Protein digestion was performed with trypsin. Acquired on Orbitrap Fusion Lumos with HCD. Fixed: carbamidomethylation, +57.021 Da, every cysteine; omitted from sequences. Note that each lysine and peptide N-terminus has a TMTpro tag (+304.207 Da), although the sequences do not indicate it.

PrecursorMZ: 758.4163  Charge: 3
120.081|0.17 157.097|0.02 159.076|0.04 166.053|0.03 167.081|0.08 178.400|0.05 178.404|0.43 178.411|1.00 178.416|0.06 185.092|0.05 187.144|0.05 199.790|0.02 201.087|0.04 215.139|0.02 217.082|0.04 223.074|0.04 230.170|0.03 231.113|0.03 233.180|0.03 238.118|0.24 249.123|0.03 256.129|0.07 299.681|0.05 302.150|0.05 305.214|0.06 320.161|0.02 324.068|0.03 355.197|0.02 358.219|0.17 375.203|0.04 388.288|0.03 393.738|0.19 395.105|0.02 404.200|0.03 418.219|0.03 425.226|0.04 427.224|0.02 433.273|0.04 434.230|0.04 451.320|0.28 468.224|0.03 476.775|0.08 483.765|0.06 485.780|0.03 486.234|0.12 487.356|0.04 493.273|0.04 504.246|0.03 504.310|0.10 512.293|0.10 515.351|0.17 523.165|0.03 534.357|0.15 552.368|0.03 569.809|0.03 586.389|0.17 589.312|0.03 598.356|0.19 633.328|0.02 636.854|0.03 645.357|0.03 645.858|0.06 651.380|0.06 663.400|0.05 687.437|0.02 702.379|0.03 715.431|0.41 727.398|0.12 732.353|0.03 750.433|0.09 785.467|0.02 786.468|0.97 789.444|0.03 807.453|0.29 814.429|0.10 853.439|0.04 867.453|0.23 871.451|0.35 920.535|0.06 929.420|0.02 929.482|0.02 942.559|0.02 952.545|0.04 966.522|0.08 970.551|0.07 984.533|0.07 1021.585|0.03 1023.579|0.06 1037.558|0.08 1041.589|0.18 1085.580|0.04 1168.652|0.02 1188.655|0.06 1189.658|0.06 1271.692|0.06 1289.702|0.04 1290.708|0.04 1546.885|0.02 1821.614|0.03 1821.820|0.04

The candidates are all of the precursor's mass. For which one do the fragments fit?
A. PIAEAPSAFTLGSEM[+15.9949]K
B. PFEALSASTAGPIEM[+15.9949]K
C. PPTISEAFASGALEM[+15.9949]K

Choice A (PIAEAPSAFTLGSEM[+15.9949]K).

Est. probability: 99%
Explained peaks:
120.081 immonium F
157.097 internal PS-CO
159.076 internal SA
167.081 internal PS-H2O
185.092 internal PS
187.144 internal TL-CO
201.087 internal AE
215.139 internal TL
217.082 internal SE
231.113 internal FT-H2O
238.118 internal APS-H2O
249.123 internal FT
256.129 internal APS
299.681 y2++
302.150 internal AFT-H2O
305.214 whole tag
320.161 internal AFT
355.197 y3-H2O++
427.224 y5-H2O++
451.320 y1
483.765 y6-H2O++
487.356 a2
504.246 internal PSAFT
515.351 b2
534.357 y2-CH4SO
586.389 b3
598.356 y2
663.400 y3-CH4SO
687.437 a4
715.431 b4
727.398 y3
750.433 y4-CH4SO
786.468 b5
807.453 y5-CH4SO
814.429 y4
853.439 y5-H2O
871.451 y5
920.535 y6-CH4SO
942.559 a7
952.545 b7-H2O
966.522 y6-H2O
970.551 b7
984.533 y6
1021.585 y7-CH4SO
1023.579 b8-H2O
1041.589 b8
1085.580 y7
1168.652 y8-CH4SO
1188.655 b9
1189.658 b9 isotope
1271.692 b10-H2O
1289.702 b10
1290.708 b10 isotope